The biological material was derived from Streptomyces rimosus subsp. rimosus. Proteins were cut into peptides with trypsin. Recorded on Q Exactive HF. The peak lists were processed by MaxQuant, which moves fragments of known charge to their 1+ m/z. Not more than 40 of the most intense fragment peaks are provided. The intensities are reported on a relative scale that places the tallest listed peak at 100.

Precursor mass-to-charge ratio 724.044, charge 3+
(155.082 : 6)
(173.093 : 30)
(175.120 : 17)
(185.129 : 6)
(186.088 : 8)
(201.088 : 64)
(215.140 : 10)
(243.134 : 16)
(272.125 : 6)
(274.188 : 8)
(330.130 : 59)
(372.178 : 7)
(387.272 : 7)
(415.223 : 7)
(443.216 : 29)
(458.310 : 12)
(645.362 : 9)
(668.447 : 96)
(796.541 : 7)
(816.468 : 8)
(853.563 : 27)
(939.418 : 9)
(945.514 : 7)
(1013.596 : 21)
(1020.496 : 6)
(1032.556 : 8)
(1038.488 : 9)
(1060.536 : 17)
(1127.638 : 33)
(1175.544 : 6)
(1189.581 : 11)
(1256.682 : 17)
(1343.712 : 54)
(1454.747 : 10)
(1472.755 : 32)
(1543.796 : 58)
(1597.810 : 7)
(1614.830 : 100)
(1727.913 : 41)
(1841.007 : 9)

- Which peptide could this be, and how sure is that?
  AEELIAAESENC(+57.02)GKPIALVR 99%

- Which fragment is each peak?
  m/z 1614.830: y15
m/z 668.447: y6
m/z 201.088: b2
m/z 330.130: b3
m/z 1543.796: y14
m/z 1343.712: y12
m/z 1727.913: y16
m/z 1127.638: y10
m/z 1472.755: y13
m/z 173.093: a2
m/z 443.216: b4
m/z 853.563: y8
m/z 1013.596: y9
m/z 175.120: y1
m/z 1256.682: y11
m/z 243.134: int EL
m/z 458.310: y4
m/z 1454.747: y13-H2O
m/z 215.140: int EL-CO
m/z 1841.007: y17
m/z 274.188: y2
m/z 415.223: a4
m/z 1597.810: y15-NH3
m/z 372.178: int EEL
m/z 387.272: y3
m/z 796.541: y7
m/z 185.129: int IA
m/z 272.125: int AAE